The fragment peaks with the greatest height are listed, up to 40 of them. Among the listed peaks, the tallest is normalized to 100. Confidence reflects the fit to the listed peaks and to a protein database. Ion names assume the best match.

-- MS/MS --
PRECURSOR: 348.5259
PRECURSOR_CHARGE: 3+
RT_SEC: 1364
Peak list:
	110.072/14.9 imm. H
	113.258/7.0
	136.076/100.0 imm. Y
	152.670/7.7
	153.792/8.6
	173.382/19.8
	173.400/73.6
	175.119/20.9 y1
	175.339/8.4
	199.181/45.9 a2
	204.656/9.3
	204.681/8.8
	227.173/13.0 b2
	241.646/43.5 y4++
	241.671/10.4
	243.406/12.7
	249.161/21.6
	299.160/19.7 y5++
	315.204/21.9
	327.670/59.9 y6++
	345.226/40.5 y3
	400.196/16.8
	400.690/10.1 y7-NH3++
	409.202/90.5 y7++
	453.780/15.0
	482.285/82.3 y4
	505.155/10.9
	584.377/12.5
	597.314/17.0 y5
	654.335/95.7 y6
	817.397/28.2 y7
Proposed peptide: LLYGN[+0.9840]HGLR, 99%
Mass error: -0.1 ppm; Matched intensity: 72%; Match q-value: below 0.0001; Taxon: Ferrimicrobium acidiphilum; Precursor neutral mass: 1042.556 Da

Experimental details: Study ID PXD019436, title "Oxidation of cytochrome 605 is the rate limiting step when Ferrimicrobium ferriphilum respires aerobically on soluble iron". Sampled organism(s): Ferrimicrobium acidiphilum DSM 19497. For digestion, trypsin was used. Measured on Orbitrap Fusion (HCD).